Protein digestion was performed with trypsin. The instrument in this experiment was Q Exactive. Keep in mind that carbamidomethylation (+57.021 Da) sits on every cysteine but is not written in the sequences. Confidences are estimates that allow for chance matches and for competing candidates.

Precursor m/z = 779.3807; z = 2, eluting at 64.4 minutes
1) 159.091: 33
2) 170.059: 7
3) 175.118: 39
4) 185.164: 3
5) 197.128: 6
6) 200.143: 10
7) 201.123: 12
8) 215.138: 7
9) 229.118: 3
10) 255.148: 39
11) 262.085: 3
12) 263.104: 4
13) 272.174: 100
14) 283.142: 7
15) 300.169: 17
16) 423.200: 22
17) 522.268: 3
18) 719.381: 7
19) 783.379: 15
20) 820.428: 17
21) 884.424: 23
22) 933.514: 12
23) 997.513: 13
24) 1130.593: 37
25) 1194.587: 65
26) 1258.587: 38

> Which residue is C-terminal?
Arginine, R.

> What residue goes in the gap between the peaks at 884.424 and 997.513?
A gap of 113.089 fits leucine or isoleucine (L/I), residue mass 113.084.

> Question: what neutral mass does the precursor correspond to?
Take the m/z, subtract 1.00728, multiply what remains by 2, and you get 1556.747 Da.

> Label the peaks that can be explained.
immonium W 159.091
y1+ 175.118
internal LT-H2O 197.128
internal VT 201.123
internal LT 215.138
internal GGM(ox) 262.085
a2+ 272.174
b2+ 300.169
y3+ 423.200
y4+ 522.268
y6-CH4SO+ 719.381
y6+ 783.379
y7-CH4SO+ 820.428
y7+ 884.424
y8-CH4SO+ 933.514
y8+ 997.513
y11-CH4SO+ 1194.587
y11+ 1258.587

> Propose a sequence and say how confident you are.
WLGGM(ox)LTNFVTM(ox)R
Estimated confidence: near certain, 99%
Alternatives: none found

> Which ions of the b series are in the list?
b2.

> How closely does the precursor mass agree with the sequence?
Compared with the calculated m/z (779.3813), the error amounts to -0.7 ppm.